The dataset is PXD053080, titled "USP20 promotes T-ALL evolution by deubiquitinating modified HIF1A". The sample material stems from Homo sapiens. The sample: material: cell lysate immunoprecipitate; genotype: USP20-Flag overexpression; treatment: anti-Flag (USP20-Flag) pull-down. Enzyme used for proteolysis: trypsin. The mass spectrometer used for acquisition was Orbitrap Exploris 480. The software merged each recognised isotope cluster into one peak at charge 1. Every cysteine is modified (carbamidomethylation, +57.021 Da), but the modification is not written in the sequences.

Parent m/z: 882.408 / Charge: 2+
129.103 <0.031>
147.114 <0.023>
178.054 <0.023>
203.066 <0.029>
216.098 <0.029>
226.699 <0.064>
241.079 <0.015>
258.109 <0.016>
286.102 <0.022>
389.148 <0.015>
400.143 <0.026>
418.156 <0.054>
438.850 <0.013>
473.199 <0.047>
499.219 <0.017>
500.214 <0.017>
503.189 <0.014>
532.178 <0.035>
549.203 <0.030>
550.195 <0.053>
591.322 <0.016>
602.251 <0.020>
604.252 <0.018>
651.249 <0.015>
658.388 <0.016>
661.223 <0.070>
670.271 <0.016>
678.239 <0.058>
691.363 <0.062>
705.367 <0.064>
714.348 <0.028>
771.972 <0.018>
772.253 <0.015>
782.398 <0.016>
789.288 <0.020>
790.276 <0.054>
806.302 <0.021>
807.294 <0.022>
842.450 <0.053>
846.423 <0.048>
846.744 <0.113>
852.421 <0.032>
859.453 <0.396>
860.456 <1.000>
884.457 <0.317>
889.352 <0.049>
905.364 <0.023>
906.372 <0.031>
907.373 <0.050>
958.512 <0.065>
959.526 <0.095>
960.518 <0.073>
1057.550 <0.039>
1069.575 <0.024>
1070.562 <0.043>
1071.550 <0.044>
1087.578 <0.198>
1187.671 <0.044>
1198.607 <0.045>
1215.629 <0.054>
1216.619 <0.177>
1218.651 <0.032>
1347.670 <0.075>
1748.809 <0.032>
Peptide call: SDTNMEQVPATNDTIK, 99%
Mods: none; Formula: C71H118N20O30S; Share of listed intensity explained: 26%; From protein: Mitogen-activated protein kinase kinase kinase 7 (MAP3K7, O43318); Observed mass: 1762.801 Da
Annotation: y1 (147.114); y6 (691.363); y8 (859.453); y9 (958.512); y11 (1215.629); b2 (203.066); b4 (418.156); b5 (549.203); b6 (678.239); b7 (806.302); b8 (905.364); y1-H2O (129.103); y11-NH3 (1198.607); b3-H2O (286.102); b4-H2O (400.143); b5-NH3 (532.178); b6-NH3 (661.223); b7-NH3 (789.288); MEQ internal (389.148); NMEQ internal (503.189)